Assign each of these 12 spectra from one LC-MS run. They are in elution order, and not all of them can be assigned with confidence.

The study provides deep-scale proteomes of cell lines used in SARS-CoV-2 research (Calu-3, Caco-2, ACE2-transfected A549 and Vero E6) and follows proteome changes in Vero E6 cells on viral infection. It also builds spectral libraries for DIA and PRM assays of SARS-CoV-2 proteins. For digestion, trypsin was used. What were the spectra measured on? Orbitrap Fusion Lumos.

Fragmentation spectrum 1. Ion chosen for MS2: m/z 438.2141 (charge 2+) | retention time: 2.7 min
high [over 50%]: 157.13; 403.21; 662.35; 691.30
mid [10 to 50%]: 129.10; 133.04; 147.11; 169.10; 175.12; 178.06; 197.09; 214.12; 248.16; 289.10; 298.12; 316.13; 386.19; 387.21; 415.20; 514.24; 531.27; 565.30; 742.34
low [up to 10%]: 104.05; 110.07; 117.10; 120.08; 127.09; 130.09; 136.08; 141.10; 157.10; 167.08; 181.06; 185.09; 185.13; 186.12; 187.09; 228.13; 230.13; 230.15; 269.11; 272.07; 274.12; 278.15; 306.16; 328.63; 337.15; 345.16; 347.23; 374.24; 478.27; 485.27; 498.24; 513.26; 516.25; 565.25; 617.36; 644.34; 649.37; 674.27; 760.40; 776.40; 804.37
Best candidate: ALC(cam)QPMR (0.99)
Modified residues: carbamidomethylation on C3
Cleavages seen: 5 of 6
Fragment ions: 175.12 (y_1); 306.16 (y_2); 403.21 (y_3); 531.27 (y_4); 691.30 (y_5); 185.13 (b_2); 345.16 (b_3); 386.19 (y_3-NH3); 513.26 (y_4-H2O); 514.24 (y_4-NH3); 674.27 (y_5-NH3); 157.13 (a_2); 104.05 (imm. M); 133.04 (imm. C(cam))

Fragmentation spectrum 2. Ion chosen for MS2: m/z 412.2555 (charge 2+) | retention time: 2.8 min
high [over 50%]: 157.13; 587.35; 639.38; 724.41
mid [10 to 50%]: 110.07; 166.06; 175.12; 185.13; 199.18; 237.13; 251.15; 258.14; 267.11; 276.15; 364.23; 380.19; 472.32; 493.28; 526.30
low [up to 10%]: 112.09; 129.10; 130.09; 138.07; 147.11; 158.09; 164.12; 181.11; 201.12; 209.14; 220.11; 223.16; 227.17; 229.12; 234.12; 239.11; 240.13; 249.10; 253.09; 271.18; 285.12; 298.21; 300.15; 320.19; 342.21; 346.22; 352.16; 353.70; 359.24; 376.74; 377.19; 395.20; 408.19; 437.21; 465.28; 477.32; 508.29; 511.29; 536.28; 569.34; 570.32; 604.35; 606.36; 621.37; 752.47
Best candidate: ALLIHEK (0.90)
Modified residues: none
Cleavages seen: 5 of 6
Fragment ions: 147.11 (y_1); 276.15 (y_2); 526.30 (y_4); 639.38 (y_5); 320.19 (y_5^2); 752.47 (y_6); 376.74 (y_6^2); 185.13 (b_2); 298.21 (b_3); 129.10 (y_1-H2O); 130.09 (y_1-NH3); 258.14 (y_2-H2O); 395.20 (y_3-H2O); 508.29 (y_4-H2O); 621.37 (y_5-H2O); 157.13 (a_2); 199.18 (int. LL-CO); 223.16 (int. IH-CO); 227.17 (int. LL); 239.11 (int. HE-CO); 249.10 (int. HE-H2O); 251.15 (int. IH); 267.11 (int. HE); 364.23 (int. LIH); 380.19 (int. IHE); 477.32 (int. LLIH); 493.28 (int. LIHE); 110.07 (imm. H)

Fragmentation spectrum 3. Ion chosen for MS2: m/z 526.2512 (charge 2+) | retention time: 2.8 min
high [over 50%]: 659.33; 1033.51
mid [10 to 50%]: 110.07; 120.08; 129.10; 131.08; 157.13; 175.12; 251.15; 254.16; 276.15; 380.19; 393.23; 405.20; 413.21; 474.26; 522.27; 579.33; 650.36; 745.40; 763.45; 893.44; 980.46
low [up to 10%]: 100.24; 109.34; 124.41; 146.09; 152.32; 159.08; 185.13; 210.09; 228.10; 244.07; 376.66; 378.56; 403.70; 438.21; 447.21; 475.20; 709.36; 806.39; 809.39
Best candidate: ASSFHEFAR (0.99)
Modified residues: none
Cleavages seen: 7 of 8
Fragment ions: 175.12 (y_1); 393.23 (y_3); 522.27 (y_4); 659.33 (y_5); 806.39 (y_6); 403.70 (y_6^2); 447.21 (y_7^2); 980.46 (y_8); 159.08 (b_2); 438.21 (y_7-H2O^2); 228.10 (b_3-H2O); 131.08 (a_2); 110.07 (imm. H); 120.08 (imm. F)

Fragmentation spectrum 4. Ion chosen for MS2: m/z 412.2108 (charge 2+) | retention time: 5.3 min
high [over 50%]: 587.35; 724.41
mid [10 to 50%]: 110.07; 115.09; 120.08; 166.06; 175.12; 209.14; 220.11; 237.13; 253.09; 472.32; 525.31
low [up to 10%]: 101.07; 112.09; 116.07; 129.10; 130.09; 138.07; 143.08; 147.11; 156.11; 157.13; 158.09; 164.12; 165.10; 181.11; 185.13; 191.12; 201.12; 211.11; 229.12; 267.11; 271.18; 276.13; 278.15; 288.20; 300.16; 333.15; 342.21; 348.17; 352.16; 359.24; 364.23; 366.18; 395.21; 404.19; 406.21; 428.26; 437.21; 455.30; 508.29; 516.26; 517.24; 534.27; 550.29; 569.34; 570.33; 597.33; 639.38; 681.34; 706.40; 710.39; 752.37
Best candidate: AAFQGAMK (0.90)
Modified residues: none
Cleavages seen: 6 of 7
Fragment ions: 147.11 (y_1); 278.15 (y_2); 406.21 (y_4); 534.27 (y_5); 681.34 (y_6); 752.37 (y_7); 143.08 (b_2); 129.10 (y_1-H2O); 130.09 (y_1-NH3); 517.24 (y_5-NH3); 115.09 (a_2); 101.07 (imm. Q); 120.08 (imm. F)

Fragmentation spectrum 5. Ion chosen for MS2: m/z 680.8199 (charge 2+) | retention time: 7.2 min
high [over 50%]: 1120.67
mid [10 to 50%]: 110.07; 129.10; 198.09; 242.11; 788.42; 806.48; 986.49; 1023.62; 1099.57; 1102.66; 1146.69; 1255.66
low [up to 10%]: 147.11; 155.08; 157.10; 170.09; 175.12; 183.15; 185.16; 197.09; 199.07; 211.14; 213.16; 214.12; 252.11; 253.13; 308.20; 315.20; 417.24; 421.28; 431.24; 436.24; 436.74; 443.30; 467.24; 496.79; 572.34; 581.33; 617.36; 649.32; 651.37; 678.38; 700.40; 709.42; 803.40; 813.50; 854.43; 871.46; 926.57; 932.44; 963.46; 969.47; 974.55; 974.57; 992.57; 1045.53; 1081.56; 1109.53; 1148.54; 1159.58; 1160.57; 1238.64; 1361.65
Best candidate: HNLELTM(ox)AEMR (0.35) or HNLELTMAEM(ox)R (0.25)
Too few site-determining ions to place the modification firmly.
Fragment ions (first sequence): 175.12 (y_1); 1109.53 (y_9); 252.11 (b_2); 932.44 (y_8-CH4SO); 1045.53 (y_9-CH4SO); 1159.58 (y_10-CH4SO); 110.07 (imm. H)

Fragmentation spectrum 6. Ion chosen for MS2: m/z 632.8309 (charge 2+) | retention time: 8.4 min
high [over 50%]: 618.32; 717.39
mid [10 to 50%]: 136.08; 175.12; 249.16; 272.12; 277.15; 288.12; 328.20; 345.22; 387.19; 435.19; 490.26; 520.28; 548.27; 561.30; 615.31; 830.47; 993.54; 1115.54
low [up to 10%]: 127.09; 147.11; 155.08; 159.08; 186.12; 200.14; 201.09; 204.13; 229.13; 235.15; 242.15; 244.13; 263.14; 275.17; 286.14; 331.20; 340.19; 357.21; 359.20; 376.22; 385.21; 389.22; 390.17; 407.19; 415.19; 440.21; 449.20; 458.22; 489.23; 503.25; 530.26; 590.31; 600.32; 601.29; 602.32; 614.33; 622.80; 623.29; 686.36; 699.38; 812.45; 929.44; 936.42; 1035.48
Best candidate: GDVYLVGATNAGK (0.99)
Modified residues: none
Cleavages seen: 9 of 12
Fragment ions: 147.11 (y_1); 204.13 (y_2); 275.17 (y_3); 490.26 (y_5); 561.30 (y_6); 618.32 (y_7); 717.39 (y_8); 359.20 (y_8^2); 830.47 (y_9); 993.54 (y_10); 272.12 (b_3); 435.19 (b_4); 548.27 (b_5); 186.12 (y_2-H2O); 601.29 (y_7-NH3); 699.38 (y_8-H2O); 812.45 (y_9-H2O); 530.26 (b_5-H2O); 244.13 (a_3); 407.19 (a_4); 520.28 (a_5); 235.15 (int. VY-CO); 249.16 (int. YL-CO); 263.14 (int. VY); 277.15 (int. YL); 376.22 (int. VYL); 136.08 (imm. Y)

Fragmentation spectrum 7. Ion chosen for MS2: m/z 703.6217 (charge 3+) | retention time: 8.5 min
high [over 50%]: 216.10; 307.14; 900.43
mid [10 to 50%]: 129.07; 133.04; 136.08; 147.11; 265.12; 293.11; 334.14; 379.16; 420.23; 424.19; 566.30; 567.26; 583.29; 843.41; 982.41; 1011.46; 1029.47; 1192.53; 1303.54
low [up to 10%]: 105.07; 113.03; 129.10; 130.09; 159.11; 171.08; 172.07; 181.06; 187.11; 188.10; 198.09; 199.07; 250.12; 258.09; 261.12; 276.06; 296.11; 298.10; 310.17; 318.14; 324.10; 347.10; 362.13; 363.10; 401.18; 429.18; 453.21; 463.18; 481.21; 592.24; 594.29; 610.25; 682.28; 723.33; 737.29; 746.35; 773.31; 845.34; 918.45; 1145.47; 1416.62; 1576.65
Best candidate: VSC(cam)DAC(cam)LSAYHYDPC(cam)YK (0.99)
Modified residues: carbamidomethylation on C3, carbamidomethylation on C6 and carbamidomethylation on C15
Cleavages seen: 11 of 16
Fragment ions: 147.11 (y_1); 310.17 (y_2); 567.26 (y_4); 682.28 (y_5); 845.34 (y_6); 982.41 (y_7); 1145.47 (y_8); 1303.54 (y_10); 1416.62 (y_11); 1576.65 (y_12); 187.11 (b_2); 129.10 (y_1-H2O); 130.09 (y_1-NH3); 159.11 (a_2); 133.04 (imm. C(cam)); 136.08 (imm. Y)

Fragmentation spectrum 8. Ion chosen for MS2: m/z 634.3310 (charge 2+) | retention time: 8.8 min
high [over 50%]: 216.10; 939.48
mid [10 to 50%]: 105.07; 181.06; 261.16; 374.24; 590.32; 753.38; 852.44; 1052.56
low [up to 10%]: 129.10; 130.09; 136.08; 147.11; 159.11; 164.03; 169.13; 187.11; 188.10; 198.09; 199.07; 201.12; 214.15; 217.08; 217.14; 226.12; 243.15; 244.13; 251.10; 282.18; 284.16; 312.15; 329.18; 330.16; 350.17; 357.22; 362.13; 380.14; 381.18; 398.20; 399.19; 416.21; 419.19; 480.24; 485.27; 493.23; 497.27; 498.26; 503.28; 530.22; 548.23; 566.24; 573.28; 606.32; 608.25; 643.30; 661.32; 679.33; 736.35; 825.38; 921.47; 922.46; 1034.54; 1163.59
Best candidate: SQISVYSELNK (0.99)
Modified residues: none
Cleavages seen: 9 of 10
Fragment ions: 147.11 (y_1); 261.16 (y_2); 374.24 (y_3); 503.28 (y_4); 590.32 (y_5); 753.38 (y_6); 852.44 (y_7); 939.48 (y_8); 1052.56 (y_9); 216.10 (b_2); 329.18 (b_3); 416.21 (b_4); 129.10 (y_1-H2O); 130.09 (y_1-NH3); 243.15 (y_2-H2O); 244.13 (y_2-NH3); 357.22 (y_3-NH3); 485.27 (y_4-H2O); 573.28 (y_5-NH3); 736.35 (y_6-NH3); 921.47 (y_8-H2O); 1034.54 (y_9-H2O); 1163.59 (y_10-NH3); 198.09 (b_2-H2O); 199.07 (b_2-NH3); 312.15 (b_3-NH3); 398.20 (b_4-H2O); 399.19 (b_4-NH3); 497.27 (b_5-H2O); 498.26 (b_5-NH3); 661.32 (b_6-NH3); 188.10 (a_2); 159.11 (int. SV-CO); 187.11 (int. SV); 201.12 (int. IS); 217.08 (int. SE); 251.10 (int. YS); 350.17 (int. SVY); 362.13 (int. YSE-H2O); 380.14 (int. YSE); 493.23 (int. YSEL); 136.08 (imm. Y)

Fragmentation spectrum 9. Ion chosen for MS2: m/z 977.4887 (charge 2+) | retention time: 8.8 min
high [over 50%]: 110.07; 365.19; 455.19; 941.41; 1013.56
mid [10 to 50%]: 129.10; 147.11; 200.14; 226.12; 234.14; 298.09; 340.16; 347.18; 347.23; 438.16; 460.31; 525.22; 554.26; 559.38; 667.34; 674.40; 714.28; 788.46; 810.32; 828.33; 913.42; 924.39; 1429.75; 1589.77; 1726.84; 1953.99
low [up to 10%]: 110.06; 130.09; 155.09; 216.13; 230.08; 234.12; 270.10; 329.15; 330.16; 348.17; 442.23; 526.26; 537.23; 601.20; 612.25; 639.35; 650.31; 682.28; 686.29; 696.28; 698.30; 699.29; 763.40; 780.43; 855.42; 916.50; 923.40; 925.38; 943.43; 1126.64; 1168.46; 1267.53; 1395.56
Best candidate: NLHC(cam)SSELPQNDVLLSK (0.99)
Modified residues: carbamidomethylation on C4
Cleavages seen: 15 of 16
Fragment ions: 147.11 (y_1); 234.14 (y_2); 347.23 (y_3); 460.31 (y_4); 559.38 (y_5); 674.40 (y_6); 788.46 (y_7); 916.50 (y_8); 1013.56 (y_9); 1126.64 (y_10); 1429.75 (y_13); 1589.77 (y_14); 1726.84 (y_15); 365.19 (b_3); 525.22 (b_4); 612.25 (b_5); 699.29 (b_6); 828.33 (b_7); 941.41 (b_8); 698.30 (b_12^2); 129.10 (y_1-H2O); 130.09 (y_1-NH3); 216.13 (y_2-H2O); 855.42 (y_15-NH3^2); 347.18 (b_3-H2O); 348.17 (b_3-NH3); 810.32 (b_7-H2O); 923.40 (b_8-H2O); 924.39 (b_8-NH3); 200.14 (a_2); 226.12 (int. PQ); 230.08 (int. ND); 270.10 (int. HC(cam)-CO); 298.09 (int. HC(cam)); 329.15 (int. NDV); 340.16 (int. PQN); 455.19 (int. PQND); 554.26 (int. PQNDV); 667.34 (int. PQNDVL); 110.07 (imm. H)

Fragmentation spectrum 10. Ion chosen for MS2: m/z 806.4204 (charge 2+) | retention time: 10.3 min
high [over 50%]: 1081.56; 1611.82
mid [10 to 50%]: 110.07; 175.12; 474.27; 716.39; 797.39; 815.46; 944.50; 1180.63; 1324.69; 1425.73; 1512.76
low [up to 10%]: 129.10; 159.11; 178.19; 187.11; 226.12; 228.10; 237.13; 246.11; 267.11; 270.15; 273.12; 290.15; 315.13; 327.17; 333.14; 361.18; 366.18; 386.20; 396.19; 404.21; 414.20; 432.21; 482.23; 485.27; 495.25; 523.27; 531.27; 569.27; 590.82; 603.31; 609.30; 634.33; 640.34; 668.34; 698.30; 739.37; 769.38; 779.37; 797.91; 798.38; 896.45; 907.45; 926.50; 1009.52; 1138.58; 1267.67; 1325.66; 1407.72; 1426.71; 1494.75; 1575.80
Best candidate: VSTGSVHEVLELADR (0.99)
Modified residues: none
Cleavages seen: 14 of 14
Fragment ions: 175.12 (y_1); 290.15 (y_2); 361.18 (y_3); 474.27 (y_4); 603.31 (y_5); 716.39 (y_6); 815.46 (y_7); 944.50 (y_8); 1081.56 (y_9); 1180.63 (y_10); 590.82 (y_10^2); 1267.67 (y_11); 634.33 (y_11^2); 1324.69 (y_12); 1425.73 (y_13); 1512.76 (y_14); 187.11 (b_2); 432.21 (b_5); 531.27 (b_6); 668.34 (b_7); 896.45 (b_9); 1009.52 (b_10); 1138.58 (b_11); 273.12 (y_2-NH3); 926.50 (y_8-H2O); 1407.72 (y_13-H2O); 1494.75 (y_14-H2O); 270.15 (b_3-H2O); 327.17 (b_4-H2O); 414.20 (b_5-H2O); 779.37 (b_8-H2O); 159.11 (a_2); 404.21 (a_5); 640.34 (a_7); 797.91 (p-NH3^2); 1611.82 (p); 228.10 (int. STG-H2O); 237.13 (int. VH); 246.11 (int. STG); 267.11 (int. HE); 333.14 (int. STGS); 366.18 (int. VHE); 110.07 (imm. H)

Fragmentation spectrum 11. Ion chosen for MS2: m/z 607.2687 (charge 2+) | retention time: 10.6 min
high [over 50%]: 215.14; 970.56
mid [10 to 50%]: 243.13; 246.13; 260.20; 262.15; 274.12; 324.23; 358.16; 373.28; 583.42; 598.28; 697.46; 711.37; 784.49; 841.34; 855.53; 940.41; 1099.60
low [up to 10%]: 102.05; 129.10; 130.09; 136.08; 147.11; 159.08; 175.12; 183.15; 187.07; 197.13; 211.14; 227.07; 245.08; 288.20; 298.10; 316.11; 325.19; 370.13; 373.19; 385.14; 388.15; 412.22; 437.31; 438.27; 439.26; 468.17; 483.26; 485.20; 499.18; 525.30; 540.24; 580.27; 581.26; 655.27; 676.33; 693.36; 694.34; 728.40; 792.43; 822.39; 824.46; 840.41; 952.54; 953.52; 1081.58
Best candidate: C(cam)LVWDYDSR (0.90)
Modified residues: carbamidomethylation on C1
Cleavages seen: 6 of 8
Fragment ions: 175.12 (y_1); 262.15 (y_2); 540.24 (y_4); 655.27 (y_5); 841.34 (y_6); 940.41 (y_7); 274.12 (b_2); 373.19 (b_3); 246.13 (a_2); 136.08 (imm. Y)

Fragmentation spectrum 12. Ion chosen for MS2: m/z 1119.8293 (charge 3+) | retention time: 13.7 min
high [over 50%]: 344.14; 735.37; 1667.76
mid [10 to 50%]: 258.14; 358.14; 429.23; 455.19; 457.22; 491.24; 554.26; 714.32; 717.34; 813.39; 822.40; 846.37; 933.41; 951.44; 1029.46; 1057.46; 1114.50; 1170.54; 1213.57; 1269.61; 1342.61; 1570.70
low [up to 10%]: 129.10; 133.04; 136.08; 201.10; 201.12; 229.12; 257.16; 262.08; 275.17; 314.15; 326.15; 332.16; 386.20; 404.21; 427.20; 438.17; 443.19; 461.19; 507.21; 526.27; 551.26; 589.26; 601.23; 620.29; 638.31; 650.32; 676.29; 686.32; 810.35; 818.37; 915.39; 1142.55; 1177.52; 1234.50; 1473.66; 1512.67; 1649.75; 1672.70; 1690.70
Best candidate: IDDIYGDQHLVC(cam)TC(cam)PPMEVYESPFSEQK (0.98)
Modified residues: carbamidomethylation on C12 and carbamidomethylation on C14
Cleavages seen: 18 of 27
Fragment ions: 275.17 (y_2); 404.21 (y_3); 491.24 (y_4); 638.31 (y_5); 735.37 (y_6); 822.40 (y_7); 951.44 (y_8); 1114.50 (y_9); 1213.57 (y_10); 1342.61 (y_11); 1473.66 (y_12); 1570.70 (y_13); 1667.76 (y_14); 344.14 (b_3); 620.29 (b_5); 1057.46 (b_9); 1170.54 (b_10); 1269.61 (b_11); 1690.70 (b_14); 129.10 (y_1-H2O); 257.16 (y_2-H2O); 258.14 (y_2-NH3); 386.20 (y_3-H2O); 1649.75 (y_14-H2O); 1512.67 (b_13-H2O); 1672.70 (b_14-H2O); 201.12 (a_2); 1029.46 (a_9); 1142.55 (a_10); 262.08 (int. C(cam)T); 314.15 (int. SPF-H2O); 326.15 (int. PPM); 332.16 (int. SPF); 358.14 (int. PME); 438.17 (int. GDQH); 455.19 (int. PPME); 507.21 (int. DDIY); 554.26 (int. PPMEV); 589.26 (int. PFSEQ); 133.04 (imm. C(cam)); 136.08 (imm. Y)